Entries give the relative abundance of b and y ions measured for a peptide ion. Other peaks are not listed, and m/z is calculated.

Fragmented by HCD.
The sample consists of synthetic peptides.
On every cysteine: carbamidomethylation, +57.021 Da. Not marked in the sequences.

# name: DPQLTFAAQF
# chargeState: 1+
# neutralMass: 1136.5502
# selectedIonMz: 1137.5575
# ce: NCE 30
- (213.087 73) (b2)
- (294.145 146) (y2)
- (341.146 999) (b3)
- (365.182 73) (y3)
- (436.219 146) (y4)
- (454.230 682) (b4)
- (555.277 707) (b5)
- (684.335 719) (y6)
- (702.346 268) (b6)
- (773.383 682) (b7)
- (844.420 353) (b8)
- (972.479 49) (b9)

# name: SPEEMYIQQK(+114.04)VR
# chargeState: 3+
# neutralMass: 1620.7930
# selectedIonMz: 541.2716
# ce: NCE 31
- (175.119 220) (y1)
- (185.092 120) (b2)
- (274.187 330) (y2)
- (314.135 80) (b3)
- (322.696 20) (y4 2+)
- (386.725 50) (y5 2+)
- (443.177 220) (b4)
- (443.267 40) (y6 2+)
- (516.325 500) (y3)
- (524.799 30) (y7 2+)
- (574.218 410) (b5)
- (590.319 20) (y8 2+)
- (644.384 999) (y4)
- (737.281 679) (b6)
- (767.888 20) (y11 2+)
- (772.442 799) (y5)
- (850.365 130) (b7)
- (885.526 110) (y6)
- (978.424 30) (b8)
- (1048.590 60) (y7)

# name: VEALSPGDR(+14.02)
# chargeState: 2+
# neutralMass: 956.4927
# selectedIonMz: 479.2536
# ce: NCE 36
- (189.135 509) (y1)
- (229.118 999) (b2)
- (229.622 110) (y4 2+)
- (273.138 20) (y5 2+)
- (300.155 390) (b3)
- (304.162 20) (y2)
- (361.183 60) (y3)
- (458.236 679) (y4)
- (545.268 719) (y5)
- (658.352 360) (y6)
- (729.389 929) (y7)
- (769.373 20) (b8)
- (858.432 170) (y8)